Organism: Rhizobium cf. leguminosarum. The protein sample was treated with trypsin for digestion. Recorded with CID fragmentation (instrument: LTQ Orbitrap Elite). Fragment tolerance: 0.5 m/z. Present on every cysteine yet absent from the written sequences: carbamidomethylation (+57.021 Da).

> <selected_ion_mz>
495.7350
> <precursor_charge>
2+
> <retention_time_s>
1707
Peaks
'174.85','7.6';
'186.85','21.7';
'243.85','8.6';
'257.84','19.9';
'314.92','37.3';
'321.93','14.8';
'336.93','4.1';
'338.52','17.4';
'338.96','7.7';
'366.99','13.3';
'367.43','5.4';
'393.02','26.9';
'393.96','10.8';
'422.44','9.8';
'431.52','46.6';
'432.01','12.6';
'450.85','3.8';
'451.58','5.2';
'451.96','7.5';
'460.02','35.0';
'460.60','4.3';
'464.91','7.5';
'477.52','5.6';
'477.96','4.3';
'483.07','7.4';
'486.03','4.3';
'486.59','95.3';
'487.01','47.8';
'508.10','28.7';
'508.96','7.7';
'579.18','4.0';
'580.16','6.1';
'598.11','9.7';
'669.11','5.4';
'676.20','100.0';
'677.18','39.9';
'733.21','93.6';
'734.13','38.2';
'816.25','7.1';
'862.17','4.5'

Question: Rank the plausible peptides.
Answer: {"AGEGPADAFR": "99%"}

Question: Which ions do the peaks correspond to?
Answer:
174.85 y1
257.84 b3
314.92 b4
321.93 y2
338.52 y6^2
366.99 y7^2
393.02 y3
431.52 y8^2
460.02 y9^2
483.07 b6
486.59 precursor-H2O^2
508.10 y4
508.96 y4 M+1
579.18 y5
580.16 b7-H2O
598.11 b7
669.11 b8
676.20 y6
677.18 y6 M+1
733.21 y7
734.13 y7 M+1
816.25 b9
862.17 y8